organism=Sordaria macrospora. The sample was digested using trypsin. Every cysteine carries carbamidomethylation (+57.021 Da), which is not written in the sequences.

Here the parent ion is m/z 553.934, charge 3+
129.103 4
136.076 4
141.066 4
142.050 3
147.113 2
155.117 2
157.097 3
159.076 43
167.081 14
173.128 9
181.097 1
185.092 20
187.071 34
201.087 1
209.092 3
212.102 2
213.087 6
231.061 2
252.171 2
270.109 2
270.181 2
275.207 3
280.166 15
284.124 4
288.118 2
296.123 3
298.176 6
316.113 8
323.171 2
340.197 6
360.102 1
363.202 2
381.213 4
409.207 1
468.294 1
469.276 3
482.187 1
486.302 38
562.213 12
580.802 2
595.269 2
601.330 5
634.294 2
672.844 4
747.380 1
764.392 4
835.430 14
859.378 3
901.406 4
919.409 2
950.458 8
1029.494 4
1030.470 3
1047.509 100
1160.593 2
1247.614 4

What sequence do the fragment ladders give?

The uncharged mass of the precursor at m/z 553.934 (3+) is 1658.780 Da.

y ions read from the C-terminal end; the starting point is water plus a proton (19.018):
y1 147.113: +128.095 = K
y2 275.207: +128.094 = K
y4 486.302: +211.095 = a gap that fits N + P (order open)
y5 601.330: +115.028 = D
y6 764.392: +163.062 = Y
y7 835.430: +71.038 = A
y8 950.458: +115.028 = D
y9 1047.509: +97.051 = P
y10 1160.593: +113.084 = L/I
y11 1247.614: +87.021 = S
What remains between the final y ion and the whole peptide (MH+)? 412.17 = an unresolved gap

b fragments, read from the N-terminus, starting with one proton (1.007):
b? 187.071: +186.064 = a gap that fits W, or A + D, or E + G (order open)
b? 316.113: +129.042 = E

Across the two ladders, b 316.113 to the complement of y 1247.614: 97.07 = P

That gives [186.064 Da]EPSLPDAYD[211.095 Da]KK; these steps do not settle the rest. Each L may be isoleucine.

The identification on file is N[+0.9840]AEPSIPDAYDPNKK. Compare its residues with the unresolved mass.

The gap of 186.064 is N[+0.9840]A, calculated 186.064.
The gap of 211.095 is PN, calculated 211.096.
Whole peptide: calculated 1658.779 Da, measured 1658.780.

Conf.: confident, 98%
Marked peaks:
ion	m/z
y1-H2O	129.103
immonium Y	136.076
y1	147.113
PS-CO internal	157.097
a2	159.076
PS-H2O internal	167.081
PS internal	185.092
b2	187.071
AE internal	201.087
PN internal	212.102
PD internal	213.087
y2	275.207
PSI-H2O internal	280.166
PDA internal	284.124
a3	288.118
PSI internal	298.176
b3	316.113
PNK internal	340.197
y4-H2O	468.294
y4-NH3	469.276
b5-H2O	482.187
y4	486.302
PDAYD internal	562.213
y10++	580.802
b6-H2O	595.269
y5	601.330
y12++	672.844
y6	764.392
y7	835.430
y8	950.458
y9-H2O	1029.494
y9	1047.509
y10	1160.593
y11	1247.614